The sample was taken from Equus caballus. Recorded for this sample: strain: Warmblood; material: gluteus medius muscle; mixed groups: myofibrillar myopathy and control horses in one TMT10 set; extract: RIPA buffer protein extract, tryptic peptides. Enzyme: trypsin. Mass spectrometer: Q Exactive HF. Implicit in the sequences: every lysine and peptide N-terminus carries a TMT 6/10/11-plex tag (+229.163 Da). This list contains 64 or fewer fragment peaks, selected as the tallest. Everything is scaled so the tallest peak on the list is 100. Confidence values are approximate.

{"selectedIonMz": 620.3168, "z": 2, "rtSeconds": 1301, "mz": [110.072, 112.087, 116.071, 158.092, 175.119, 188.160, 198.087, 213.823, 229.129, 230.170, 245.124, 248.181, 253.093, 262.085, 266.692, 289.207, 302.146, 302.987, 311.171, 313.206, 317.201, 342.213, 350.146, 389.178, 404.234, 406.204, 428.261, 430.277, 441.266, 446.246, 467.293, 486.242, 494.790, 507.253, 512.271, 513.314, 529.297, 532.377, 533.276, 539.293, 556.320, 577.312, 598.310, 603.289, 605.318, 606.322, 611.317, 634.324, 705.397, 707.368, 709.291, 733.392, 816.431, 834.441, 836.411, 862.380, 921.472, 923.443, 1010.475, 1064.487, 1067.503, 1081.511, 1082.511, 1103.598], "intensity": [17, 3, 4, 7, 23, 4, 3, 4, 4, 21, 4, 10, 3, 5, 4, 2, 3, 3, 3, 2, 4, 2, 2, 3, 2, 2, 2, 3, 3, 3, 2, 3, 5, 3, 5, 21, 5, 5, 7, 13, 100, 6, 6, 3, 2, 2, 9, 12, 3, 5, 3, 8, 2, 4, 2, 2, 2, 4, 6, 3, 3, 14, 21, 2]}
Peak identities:
| m/z | ion |
|---|---|
| 175.119 | y1 |
| 406.204 | y4 |
| 507.253 | y5 |
| 606.322 | y6 |
| 707.368 | y7 |
| 836.411 | y8 |
| 923.443 | y9 |
| 317.201 | b1 |
| 404.234 | b2 |
| 533.276 | b3 |
| 634.324 | b4 |
| 733.392 | b5 |
| 834.441 | b6 |
| 921.472 | b7 |
| 158.092 | y1-17 |
| 245.124 | y2-17 |
| 302.146 | y3-17 |
| 389.178 | y4-17 |
| 816.431 | b6-18 |
| 289.207 | a1 |
| 705.397 | a5 |
| 611.317 | prec-18^2+ |
| 112.087 | immonium R-17 |
| 230.170 | whole tag |
Possible peptides:
1. SSETVTSGSR (very high, 99%)
Modified residues: only the fixed ones
Chemical formula: C46[13C]4H87N14[15N]O21
Error: -9.3 ppm
Backbone bonds with an ion: 8 of 9
Protein: Protein phosphatase 1 regulatory subunit 3A (PPP1R3A, A0A5F5Q4B8)